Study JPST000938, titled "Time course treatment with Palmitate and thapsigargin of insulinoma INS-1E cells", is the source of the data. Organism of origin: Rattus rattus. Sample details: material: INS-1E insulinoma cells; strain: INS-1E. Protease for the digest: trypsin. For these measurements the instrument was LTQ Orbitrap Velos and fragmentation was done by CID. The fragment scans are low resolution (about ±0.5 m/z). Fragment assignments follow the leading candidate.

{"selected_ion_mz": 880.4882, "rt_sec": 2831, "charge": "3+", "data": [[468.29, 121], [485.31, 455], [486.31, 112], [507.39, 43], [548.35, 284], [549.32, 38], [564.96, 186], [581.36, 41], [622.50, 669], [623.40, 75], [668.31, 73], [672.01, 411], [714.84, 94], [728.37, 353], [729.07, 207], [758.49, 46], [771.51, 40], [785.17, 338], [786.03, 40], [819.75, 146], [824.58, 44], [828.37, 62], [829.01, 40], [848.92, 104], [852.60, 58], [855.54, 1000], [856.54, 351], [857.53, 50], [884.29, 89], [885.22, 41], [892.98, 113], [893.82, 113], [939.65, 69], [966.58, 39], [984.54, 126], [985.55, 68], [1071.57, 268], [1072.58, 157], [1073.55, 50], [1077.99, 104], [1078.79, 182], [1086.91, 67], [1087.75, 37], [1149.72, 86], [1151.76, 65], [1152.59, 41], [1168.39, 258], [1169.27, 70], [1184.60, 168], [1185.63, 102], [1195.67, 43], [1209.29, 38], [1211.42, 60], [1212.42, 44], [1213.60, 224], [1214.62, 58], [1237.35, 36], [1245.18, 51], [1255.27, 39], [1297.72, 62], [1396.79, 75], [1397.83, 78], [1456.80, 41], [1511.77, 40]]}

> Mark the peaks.
- 855.54: y9
- 622.50: b5(2+)
- 485.31: y5
- 672.01: b6(2+)
- 728.37: b7(2+)
- 856.54: y9 M+1
- 785.17: b8(2+)
- 1071.57: y11
- 564.96: b4(2+)
- 1184.60: y12
- 1072.58: y11 M+1
- 819.75: b9-H2O(2+)
- 984.54: y10
- 468.29: b1
- 892.98: b10(2+)
- 486.31: y5 M+1
- 1185.63: y12 M+1
- 884.29: b10-H2O(2+)
- 1397.83: y14 M+1
- 1396.79: y14
- 985.55: y10 M+1
- 1297.72: y13
- 758.49: y8
- 507.39: b3(2+)
- 581.36: b2
- 1511.77: y15

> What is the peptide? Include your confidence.
(itraq8)-YIK(itraq8)DDVILSEPSADAPAAR
Confidence: very strong

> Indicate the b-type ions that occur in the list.
b1, b2, b3, b4, b5, b6, b7, b8 and b10.

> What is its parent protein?
Integral membrane protein 2B (Itm2b, Q5XIE8, Rattus norvegicus), residues 93 to 111.

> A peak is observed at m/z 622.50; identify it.
That peak, m/z 622.50, is b5(2+): the first 5 residues (YIKDD), charge 2+.

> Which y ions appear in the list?
y5, y8, y9, y10, y11, y12, y13, y14 and y15.